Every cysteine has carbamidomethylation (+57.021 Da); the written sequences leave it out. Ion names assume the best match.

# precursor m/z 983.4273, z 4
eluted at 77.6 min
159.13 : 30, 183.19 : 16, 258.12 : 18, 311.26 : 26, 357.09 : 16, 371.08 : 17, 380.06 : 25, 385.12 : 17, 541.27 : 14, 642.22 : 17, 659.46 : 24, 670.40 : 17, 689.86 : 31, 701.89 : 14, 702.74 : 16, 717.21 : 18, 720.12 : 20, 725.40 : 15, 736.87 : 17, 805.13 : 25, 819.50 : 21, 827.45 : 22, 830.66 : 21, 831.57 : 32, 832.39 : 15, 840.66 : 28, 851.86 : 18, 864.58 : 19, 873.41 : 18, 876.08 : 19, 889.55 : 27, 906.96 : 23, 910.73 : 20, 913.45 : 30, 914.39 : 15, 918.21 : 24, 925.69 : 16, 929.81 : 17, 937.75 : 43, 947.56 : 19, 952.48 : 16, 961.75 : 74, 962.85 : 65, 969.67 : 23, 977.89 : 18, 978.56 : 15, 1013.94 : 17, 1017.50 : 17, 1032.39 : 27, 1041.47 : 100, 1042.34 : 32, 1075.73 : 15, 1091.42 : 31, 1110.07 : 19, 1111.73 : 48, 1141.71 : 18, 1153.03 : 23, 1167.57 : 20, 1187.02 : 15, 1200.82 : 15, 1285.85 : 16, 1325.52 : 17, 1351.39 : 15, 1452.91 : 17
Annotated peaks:
y18 2+ 1041.47
y17 2+ 961.75
y19 2+ 1091.42
a2 159.13
y16 2+ 913.45
b15 2+ 840.66
b14 2+ 805.13
b16 2+ 876.08
y11 1141.71
y3 371.08
b17 2+ 925.69
b12 1351.39
First choice: SVSMACMHCTDAPCAAVCPVNCFYTTADAVVLHSK (fairly confident)
Modifications: only the fixed ones
Formula: C163H256N46O53S7
Calculated monoisotopic mass: 3929.6796 Da
Mass error: +0.1 ppm
Share of listed intensity explained: 27%
Protein: Formate dehydrogenase (fdh3B, Q84FZ7)
Location: 50-84
Neutral mass: 3929.680 Da
Residues the ladder does not order: S1-A12, P13-C14, V20-Y24, T25-L32, H33-K35

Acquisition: The sample derives from Methylorubrum extorquens PA1. Experimental condition: strain: PA1; material: bacterial cells. The digesting enzyme was trypsin. Spectra from Orbitrap Fusion, fragmentation method HCD. Fragments were measured at unit resolution, so match them within 0.5 m/z.